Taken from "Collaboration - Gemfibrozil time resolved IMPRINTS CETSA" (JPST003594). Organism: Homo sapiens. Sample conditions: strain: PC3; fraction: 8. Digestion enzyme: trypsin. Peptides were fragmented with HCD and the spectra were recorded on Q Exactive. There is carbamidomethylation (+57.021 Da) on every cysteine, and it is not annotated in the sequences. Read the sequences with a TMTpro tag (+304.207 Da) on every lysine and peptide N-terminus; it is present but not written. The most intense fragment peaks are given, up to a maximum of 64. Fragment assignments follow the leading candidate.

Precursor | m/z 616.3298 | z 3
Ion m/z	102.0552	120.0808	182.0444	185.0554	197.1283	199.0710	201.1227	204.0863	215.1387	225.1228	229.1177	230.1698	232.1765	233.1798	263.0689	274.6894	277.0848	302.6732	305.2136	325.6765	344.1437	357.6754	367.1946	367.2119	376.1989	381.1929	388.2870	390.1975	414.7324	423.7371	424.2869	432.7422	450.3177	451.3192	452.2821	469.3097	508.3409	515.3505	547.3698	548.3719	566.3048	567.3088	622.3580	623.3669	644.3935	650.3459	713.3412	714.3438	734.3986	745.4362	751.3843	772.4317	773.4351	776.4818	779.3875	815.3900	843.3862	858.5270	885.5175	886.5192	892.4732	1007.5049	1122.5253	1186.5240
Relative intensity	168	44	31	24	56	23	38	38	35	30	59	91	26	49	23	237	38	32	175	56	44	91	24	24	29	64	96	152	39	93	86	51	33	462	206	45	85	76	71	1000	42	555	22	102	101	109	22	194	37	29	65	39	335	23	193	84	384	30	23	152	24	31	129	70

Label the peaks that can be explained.
102.0552 [Imm-E], 120.0808 [Imm-F], 201.1227 [LD-CO internal], 229.1177 [LD internal], 263.0689 [DM[+15.9949] internal], 274.6894 [y2++], 277.0848 [M[+15.9949]E internal], 305.2136 [intact tag], 344.1437 [LDD internal], 424.2869 [a1], 451.3192 [y1], 452.2821 [b1], 548.3719 [y2], 567.3088 [b2], 650.3459 [b3-CH4SO], 714.3438 [b3], 776.4818 [y4], 779.3875 [b4-CH4SO], 815.3900 [a4], 843.3862 [b4], 892.4732 [b5-CH4SO], 1007.5049 [b6-CH4SO], 1122.5253 [b7-CH4SO], 1186.5240 [b7]

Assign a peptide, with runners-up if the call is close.
FDM[+15.9949]ELDDLPK
Assignment confidence: high, 99%

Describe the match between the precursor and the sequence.
Against the calculated m/z of 616.3299, the error is -0.2 ppm.